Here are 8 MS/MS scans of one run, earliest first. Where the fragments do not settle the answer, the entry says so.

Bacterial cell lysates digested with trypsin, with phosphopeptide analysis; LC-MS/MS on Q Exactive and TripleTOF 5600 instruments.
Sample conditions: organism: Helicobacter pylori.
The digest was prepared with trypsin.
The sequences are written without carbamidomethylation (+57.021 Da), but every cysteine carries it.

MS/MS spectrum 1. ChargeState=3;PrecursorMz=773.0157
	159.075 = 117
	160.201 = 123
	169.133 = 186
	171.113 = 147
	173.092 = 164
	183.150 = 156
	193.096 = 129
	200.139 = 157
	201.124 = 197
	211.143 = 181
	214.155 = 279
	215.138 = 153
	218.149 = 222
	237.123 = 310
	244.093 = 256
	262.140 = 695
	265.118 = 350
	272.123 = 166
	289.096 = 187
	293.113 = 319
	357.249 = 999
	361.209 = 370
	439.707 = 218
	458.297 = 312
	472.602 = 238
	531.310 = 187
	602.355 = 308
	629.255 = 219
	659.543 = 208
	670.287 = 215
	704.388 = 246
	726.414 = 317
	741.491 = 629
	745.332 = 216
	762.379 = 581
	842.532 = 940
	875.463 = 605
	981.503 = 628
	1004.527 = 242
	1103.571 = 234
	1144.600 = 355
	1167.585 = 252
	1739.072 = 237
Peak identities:
244.093: b2+
262.140: y2+
289.096: int CAG
361.209: y3+
531.310: y5+
602.355: y6+
762.379: y7+
875.463: y8+
1167.585: y10+
Proposed peptide: DQDQNIDGYTYELCAGLVDK (highly likely)

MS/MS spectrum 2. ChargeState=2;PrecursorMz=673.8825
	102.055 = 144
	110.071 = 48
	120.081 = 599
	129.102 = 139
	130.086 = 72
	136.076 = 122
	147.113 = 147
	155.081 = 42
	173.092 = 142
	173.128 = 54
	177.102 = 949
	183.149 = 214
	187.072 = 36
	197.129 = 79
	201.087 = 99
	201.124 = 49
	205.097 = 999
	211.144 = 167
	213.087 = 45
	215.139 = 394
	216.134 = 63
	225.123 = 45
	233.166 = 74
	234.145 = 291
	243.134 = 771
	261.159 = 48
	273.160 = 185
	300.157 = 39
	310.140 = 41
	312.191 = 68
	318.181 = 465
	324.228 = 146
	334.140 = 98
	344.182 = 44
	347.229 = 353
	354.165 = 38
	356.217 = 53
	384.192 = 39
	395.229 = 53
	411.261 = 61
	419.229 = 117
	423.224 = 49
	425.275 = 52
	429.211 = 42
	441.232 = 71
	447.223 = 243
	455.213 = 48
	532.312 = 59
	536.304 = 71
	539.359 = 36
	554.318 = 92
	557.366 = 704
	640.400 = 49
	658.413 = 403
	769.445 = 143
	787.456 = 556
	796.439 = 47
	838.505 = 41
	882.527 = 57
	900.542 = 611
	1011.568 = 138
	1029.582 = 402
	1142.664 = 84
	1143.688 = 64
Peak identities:
102.055: immonium E
120.081: immonium F
129.102: y1-H2O+
130.086: y1-NH3+
147.113: y1+
173.128: int LS-CO
177.102: a2+
183.149: int PI-CO
201.124: int LS
205.097: b2+
211.144: int PI
215.139: int LE-CO
216.134: y2-H2O+
225.123: int LE-H2O
233.166: int FL-CO
234.145: y2+
243.134: int LE
261.159: int FL
312.191: int TPI
318.181: b3+
324.228: int PIL
344.182: int IET
347.229: y3+
356.217: int LEI
411.261: int PILS
419.229: a4+
425.275: int TPIL
429.211: b4-H2O+
441.232: int IETP
447.223: b4+
539.359: y5-H2O+
557.366: y5+
640.400: y6-H2O+
658.413: y6+
769.445: y7-H2O+
787.456: y7+
882.527: y8-H2O+
900.542: y8+
1011.568: y9-H2O+
1029.582: y9+
1142.664: y10+
Proposed peptide: GFLEIETPILSK (almost certain)

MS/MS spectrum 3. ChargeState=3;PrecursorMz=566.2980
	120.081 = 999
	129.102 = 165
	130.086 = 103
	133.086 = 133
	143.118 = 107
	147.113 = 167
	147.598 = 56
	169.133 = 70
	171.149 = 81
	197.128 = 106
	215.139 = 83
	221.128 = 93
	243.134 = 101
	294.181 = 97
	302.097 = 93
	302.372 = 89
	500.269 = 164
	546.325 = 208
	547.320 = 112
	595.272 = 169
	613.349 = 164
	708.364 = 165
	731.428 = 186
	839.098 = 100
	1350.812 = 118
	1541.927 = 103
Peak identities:
120.081: immonium F
129.102: y1-H2O+
130.086: y1-NH3+
147.113: y1+
215.139: int EI-CO
243.134: int EI
294.181: y2+
302.097: int DDA
500.269: b4+
595.272: y5+
613.349: b5+
708.364: y6+
Proposed peptide: KEIEIQTFLDDAFK (highly likely)

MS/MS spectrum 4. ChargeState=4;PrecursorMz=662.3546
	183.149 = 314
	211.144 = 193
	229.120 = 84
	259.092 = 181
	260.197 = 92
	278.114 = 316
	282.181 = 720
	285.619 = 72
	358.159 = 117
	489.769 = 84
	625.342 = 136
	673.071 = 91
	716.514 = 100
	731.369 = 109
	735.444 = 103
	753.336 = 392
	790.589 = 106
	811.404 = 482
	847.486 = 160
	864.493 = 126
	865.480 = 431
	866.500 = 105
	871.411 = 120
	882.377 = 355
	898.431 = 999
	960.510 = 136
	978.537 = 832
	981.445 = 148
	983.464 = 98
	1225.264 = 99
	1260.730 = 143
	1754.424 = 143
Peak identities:
260.197: y2+
282.181: int PLA
489.769: b8++
625.342: y5+
811.404: y7+
898.431: y8+
978.537: b8+
Proposed peptide: EIRDHTLLPLALYNVSGEYAMLK (about even)

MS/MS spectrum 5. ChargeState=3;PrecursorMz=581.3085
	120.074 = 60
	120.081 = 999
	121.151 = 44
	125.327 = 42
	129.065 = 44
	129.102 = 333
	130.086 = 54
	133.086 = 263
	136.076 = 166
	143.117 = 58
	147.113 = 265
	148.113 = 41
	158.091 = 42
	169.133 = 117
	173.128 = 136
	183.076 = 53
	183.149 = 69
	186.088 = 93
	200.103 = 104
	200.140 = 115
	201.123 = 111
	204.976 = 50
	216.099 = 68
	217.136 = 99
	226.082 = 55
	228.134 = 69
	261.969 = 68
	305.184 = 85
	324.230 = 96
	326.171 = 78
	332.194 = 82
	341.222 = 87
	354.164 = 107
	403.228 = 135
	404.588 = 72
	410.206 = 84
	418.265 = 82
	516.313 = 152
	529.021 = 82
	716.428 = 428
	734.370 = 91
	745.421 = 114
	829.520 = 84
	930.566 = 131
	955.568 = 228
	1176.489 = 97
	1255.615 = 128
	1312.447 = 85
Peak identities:
120.081: immonium F
129.102: y1-H2O+
130.086: y1-NH3+
147.113: y1+
201.123: y4-NH3++
305.184: y3+
326.171: a3+
332.194: int LFA
354.164: b3+
418.265: y4+
745.421: y8+
955.568: y10+
Proposed peptide: (-17.03)-QELFANTPLANAALGTK (highly likely)

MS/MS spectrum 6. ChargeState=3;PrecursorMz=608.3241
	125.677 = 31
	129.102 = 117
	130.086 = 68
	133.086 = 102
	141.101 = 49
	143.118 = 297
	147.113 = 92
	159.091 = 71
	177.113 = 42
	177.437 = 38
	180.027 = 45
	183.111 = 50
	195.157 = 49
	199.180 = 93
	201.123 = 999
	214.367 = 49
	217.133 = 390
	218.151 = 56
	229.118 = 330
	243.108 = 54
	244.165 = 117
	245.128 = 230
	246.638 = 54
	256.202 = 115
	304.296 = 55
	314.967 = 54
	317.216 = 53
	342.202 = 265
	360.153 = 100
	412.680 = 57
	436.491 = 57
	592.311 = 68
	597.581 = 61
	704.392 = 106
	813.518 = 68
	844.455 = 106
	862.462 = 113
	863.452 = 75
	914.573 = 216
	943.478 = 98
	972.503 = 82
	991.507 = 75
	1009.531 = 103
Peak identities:
129.102: y1-H2O+
130.086: y1-NH3+
147.113: y1+
201.123: a2+
217.133: int PF-CO
218.151: y2+
229.118: b2+
245.128: int PF
317.216: y3+
342.202: b3+
360.153: int DPF
704.392: y8+
844.455: y10-H2O+
862.462: y10+
1009.531: y11+
Proposed peptide: DIILDPFFGTGTTGAVAK (highly likely)

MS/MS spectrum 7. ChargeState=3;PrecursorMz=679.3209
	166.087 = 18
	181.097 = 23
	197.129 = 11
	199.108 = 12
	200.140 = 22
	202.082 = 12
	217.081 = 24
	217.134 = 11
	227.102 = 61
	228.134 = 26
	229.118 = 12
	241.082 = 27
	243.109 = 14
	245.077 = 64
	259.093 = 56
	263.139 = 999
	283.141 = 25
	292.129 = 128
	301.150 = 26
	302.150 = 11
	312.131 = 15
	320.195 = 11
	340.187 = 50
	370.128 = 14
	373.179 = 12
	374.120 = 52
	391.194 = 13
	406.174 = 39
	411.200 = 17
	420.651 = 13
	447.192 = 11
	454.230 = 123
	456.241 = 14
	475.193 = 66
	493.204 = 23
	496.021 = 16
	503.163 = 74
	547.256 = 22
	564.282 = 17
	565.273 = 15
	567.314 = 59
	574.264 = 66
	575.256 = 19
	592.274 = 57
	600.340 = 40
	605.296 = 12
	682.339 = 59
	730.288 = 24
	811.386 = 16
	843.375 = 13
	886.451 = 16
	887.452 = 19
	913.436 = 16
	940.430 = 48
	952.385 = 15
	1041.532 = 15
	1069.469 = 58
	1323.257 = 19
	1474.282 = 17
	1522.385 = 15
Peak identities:
166.087: y1+
197.129: int VP
199.108: int PE-CO
200.140: int IN-CO
202.082: int NS
217.081: int DE-CO
227.102: int PE
228.134: int IN
229.118: int ID
241.082: int EE-H2O
243.109: int QN
245.077: int DE
259.093: int EE
263.139: y2+
283.141: int NSV-H2O
292.129: b2+
301.150: int NSV
340.187: int PEI
374.120: int DEE
406.174: b3+
454.230: int PEIN
475.193: b4-H2O+
493.204: b4+
503.163: int DEEE
564.282: a5+
567.314: int PEINI
574.264: b5-H2O+
592.274: b5+
682.339: int PEINID
913.436: b8-H2O+
Proposed peptide: YQNSVPEINIDEEEIPF (highly likely)

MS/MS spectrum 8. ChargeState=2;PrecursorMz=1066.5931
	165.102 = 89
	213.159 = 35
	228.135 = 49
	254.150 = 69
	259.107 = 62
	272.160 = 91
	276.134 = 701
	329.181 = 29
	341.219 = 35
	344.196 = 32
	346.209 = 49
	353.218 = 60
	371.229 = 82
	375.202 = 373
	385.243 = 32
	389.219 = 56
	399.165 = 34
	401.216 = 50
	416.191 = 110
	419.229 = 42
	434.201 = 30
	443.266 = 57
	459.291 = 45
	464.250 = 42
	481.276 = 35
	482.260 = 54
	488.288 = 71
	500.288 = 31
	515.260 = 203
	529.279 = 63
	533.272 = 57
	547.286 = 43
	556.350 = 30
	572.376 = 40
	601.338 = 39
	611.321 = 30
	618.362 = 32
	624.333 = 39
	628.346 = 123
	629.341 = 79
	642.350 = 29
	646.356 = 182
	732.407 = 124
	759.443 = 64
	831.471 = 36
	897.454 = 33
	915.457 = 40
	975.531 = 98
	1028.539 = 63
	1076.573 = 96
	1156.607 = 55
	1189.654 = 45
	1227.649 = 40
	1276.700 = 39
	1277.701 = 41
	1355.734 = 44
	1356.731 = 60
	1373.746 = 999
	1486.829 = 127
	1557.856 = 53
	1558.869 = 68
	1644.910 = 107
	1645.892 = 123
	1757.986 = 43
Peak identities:
213.159: int VI
228.135: int QV
254.150: int ISA-H2O
259.107: b2-NH3+
272.160: int ISA
276.134: b2+
329.181: y3-NH3+
341.219: int QVI
346.209: y3+
371.229: int VISA
375.202: b3+
385.243: int ISAL
459.291: y4+
488.288: b4+
515.260: int CLLQ
572.376: y5+
618.362: a6+
628.346: b6-H2O+
646.356: b6+
732.407: y6+
759.443: b7+
831.471: y7+
975.531: y9+
1076.573: y10+
1189.654: y11+
1276.700: y12+
1277.701: y12+ 13C
1355.734: y13-H2O+
1356.731: y13-NH3+
1373.746: y13+
1486.829: y14+
1557.856: y15+
1558.869: y15+ 13C
1644.910: y16+
1757.986: y17+
Proposed peptide: FQVISALPSLTGSVCLLQAK (almost certain)